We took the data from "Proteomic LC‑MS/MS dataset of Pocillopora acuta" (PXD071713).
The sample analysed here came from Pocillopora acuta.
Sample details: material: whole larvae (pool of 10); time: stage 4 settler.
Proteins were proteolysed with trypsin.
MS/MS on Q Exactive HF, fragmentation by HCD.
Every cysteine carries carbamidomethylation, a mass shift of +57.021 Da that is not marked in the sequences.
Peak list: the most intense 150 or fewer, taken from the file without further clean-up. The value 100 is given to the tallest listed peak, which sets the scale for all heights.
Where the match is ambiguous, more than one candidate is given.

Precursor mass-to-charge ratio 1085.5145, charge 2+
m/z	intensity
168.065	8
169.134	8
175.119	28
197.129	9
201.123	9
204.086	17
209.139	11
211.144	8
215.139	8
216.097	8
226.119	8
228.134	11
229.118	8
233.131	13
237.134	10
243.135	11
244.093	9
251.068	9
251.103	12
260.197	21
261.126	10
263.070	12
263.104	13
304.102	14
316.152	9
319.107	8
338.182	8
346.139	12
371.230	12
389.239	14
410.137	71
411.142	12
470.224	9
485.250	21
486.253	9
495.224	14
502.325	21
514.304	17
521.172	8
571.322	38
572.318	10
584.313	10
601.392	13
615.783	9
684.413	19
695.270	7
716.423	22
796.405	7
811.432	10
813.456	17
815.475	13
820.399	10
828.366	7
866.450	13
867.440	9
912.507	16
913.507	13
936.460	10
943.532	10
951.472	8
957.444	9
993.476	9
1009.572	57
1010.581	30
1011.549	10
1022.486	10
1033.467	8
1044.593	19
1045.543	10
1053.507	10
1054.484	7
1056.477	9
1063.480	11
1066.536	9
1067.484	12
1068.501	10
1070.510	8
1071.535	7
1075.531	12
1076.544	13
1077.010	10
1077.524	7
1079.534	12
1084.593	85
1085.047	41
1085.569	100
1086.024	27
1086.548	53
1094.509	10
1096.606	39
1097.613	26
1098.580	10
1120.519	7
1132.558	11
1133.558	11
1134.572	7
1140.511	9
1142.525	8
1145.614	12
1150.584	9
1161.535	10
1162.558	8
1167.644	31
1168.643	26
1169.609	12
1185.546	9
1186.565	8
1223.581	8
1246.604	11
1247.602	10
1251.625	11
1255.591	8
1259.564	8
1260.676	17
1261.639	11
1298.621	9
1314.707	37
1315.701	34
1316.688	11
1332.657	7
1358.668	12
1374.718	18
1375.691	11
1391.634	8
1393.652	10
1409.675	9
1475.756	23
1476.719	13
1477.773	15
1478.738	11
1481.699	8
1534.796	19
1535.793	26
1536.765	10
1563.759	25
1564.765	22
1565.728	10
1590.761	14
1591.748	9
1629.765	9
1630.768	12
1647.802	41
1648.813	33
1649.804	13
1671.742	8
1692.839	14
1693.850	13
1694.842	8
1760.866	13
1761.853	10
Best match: FDM(+15.99)IGDTNDTTQVDVLEIK
Posterior probability: 0.99
Competing matches: none in contention
Modifications: oxidation on M3 | Formula: C92H148N22O36S | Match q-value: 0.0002 | Observed mass: 2169.014 Da
Labelled peaks: 260.197 y2 | 263.104 b2 | 346.139 b3-CH4SO | 371.230 y3-H2O | 389.239 y3 | 410.137 b3 | 411.142 b3 13C | 502.325 y4 | 601.392 y5 | 695.270 b6 | 716.423 y6 | 815.475 y7 | 943.532 y8 | 1044.593 y9 | 1053.507 precursor-CH4SO++ | 1077.010 precursor-NH3++ | 1260.676 y11 | 1374.718 y12 | 1475.756 y13 | 1590.761 y14 | 1629.765 y15-H2O | 1630.768 y15-NH3 | 1647.802 y15 | 1648.813 y15 13C | 1649.804 y15 13C2 | 1760.866 y16